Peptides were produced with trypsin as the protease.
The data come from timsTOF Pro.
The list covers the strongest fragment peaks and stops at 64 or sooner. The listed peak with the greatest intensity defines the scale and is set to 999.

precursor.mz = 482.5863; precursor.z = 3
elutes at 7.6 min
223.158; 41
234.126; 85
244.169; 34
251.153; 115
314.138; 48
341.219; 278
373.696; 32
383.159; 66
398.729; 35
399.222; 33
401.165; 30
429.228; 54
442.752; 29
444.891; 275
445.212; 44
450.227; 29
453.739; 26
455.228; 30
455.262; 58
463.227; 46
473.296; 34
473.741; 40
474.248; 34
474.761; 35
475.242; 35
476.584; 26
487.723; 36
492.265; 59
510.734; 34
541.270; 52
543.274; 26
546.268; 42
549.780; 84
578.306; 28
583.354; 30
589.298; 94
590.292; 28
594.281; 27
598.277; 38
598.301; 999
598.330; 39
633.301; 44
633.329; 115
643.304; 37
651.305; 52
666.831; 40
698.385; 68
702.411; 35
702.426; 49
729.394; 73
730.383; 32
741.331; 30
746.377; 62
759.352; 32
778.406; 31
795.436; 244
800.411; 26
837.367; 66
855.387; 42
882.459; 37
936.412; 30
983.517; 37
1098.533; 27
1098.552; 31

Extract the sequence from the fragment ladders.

The precursor ion (m/z 482.5863, charge 3+) has a neutral mass of 1444.737 Da.

We read the y series from the C-terminus, starting from water plus a proton (19.018):
y2 244.169: +225.151 = a mass that would fit K + P
y3 341.219: +97.050 = P
y4 455.262: +114.043 = N
y5 583.354: +128.092 = K
y6 698.385: +115.031 = D
y7 795.436: +97.051 = P
y8 882.459: +87.023 = S
y9 983.517: +101.058 = T
y10 1098.533: +115.016 = D
Step from the final y ion to the whole peptide (MH+): 347.21 = a gap (residues unknown)

The b ions, taken from the N-terminus, build up from a proton (1.007):
b2 251.153: +250.146 = a mass that would fit H + L/I
b4 463.227: +212.074 = a mass that would fit D + P
b6 651.305: +188.078 = a mass that would fit G + M, or S + T

b 251.153 plus y 1098.533 differs from the neutral mass plus two protons by 97.07 = P

That gives (250.146 Da)PDTSPDKNP(225.151 Da); these steps do not settle the rest.

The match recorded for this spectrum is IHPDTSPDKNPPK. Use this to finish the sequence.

Gap 250.146 -> IH (250.143)
Gap 225.151 -> PK (225.148)
The whole peptide comes to 1444.731 Da, against 1444.737 measured.

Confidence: confident
Annotated peaks: 598.301: y11++, 341.219: y3, 444.891: y12+++, 795.436: y7, 251.153: b2, 589.298: y11-H2O++, 549.780: y10++, 698.385: y6, 492.265: y9++, 455.262: y4, 651.305: b6, 541.270: y10-NH3++, 463.227: b4, 445.212: b4-H2O, 633.301: b6-H2O, 546.268: b5-H2O, 223.158: a2, 666.831: y12++, 882.459: y8, 983.517: y9, 487.723: b9-NH3++, 244.169: y2, 778.406: y7-NH3, 583.354: y5, 455.228: internal-PDKN, 401.165: internal-PDTS, 1098.533: y10, 476.584: prec-H2O+++